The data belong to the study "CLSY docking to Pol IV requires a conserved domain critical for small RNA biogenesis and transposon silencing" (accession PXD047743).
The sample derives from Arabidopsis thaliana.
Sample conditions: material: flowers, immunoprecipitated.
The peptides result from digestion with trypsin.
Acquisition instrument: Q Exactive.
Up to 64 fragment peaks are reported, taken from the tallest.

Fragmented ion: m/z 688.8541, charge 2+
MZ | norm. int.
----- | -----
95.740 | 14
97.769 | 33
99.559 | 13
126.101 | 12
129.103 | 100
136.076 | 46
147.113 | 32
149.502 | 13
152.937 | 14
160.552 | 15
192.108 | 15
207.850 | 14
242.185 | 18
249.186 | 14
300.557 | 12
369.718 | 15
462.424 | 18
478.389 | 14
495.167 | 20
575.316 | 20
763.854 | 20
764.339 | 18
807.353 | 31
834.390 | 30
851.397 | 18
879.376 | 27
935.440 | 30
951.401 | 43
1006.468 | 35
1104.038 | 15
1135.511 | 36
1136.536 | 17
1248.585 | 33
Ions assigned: 147.113 (y1+ +K) | 575.316 (y6+) | 834.390 (y9+ +SGD) | 935.440 (y10+ +T) | 1006.468 (y11+ +A) | 1135.511 (y12+ +E) | 1248.585 (y13+ +L) | 242.185 (b2+ +KL) | 129.103 (y1-H2O+)
Interpretation: KLEATSGDSGANVK, probability 0.99
Molecular formula: C56H97N17O23 | Theoretical neutral mass: 1375.6943 Da | Precursor error: -0.5 ppm | Backbone bonds with an ion: 7 of 13 | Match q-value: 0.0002 | Protein: V-type proton ATPase subunit G2 (VHA-G2, O82629) | Protein positions: 56-69 | Taxon: Arabidopsis thaliana | Residues the ladder does not order: S6-D8, S9-V13